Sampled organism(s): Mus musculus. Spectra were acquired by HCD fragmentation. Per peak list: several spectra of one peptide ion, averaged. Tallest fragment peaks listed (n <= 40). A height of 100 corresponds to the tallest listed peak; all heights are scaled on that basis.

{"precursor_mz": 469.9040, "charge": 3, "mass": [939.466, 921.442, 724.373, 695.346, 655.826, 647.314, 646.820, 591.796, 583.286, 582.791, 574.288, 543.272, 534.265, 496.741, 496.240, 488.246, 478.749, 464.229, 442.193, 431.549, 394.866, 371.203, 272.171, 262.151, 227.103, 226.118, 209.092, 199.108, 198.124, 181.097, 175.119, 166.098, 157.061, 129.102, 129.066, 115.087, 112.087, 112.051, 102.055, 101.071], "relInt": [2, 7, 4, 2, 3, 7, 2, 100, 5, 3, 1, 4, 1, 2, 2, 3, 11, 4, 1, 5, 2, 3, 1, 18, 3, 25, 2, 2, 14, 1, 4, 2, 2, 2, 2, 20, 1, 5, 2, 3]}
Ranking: {"PQPESQPRPESR": "99%"}
Chemical formula: C58H94N20O21
Monoisotopic mass: 1406.6902 Da
Taxon: Mus musculus
Order taken from the database: S5-Q6, P7-R8, P9-E10
Assignments: 101.071 = Imm-Q, 102.055 = Imm-E, 112.087 = Imm-R-NH3, 175.119 = y1, 198.124 = a2, 199.108 = internal PE-CO, 209.092 = b2-NH3, 226.118 = b2, 227.103 = internal PE, 262.151 = y2, 371.203 = y6^2, 394.866 = y10^3, 442.193 = internal QPES, 464.229 = parent-NH3^3, 478.749 = y8^2, 488.246 = y4, 534.265 = y9-H2O^2, 543.272 = y9^2, 582.791 = y10-H2O^2, 583.286 = y10-NH3^2, 591.796 = y10^2, 646.820 = y11-H2O^2, 647.314 = y11-NH3^2, 655.826 = y11^2, 695.346 = internal PESQPR, 724.373 = y6-NH3, 939.466 = y8-NH3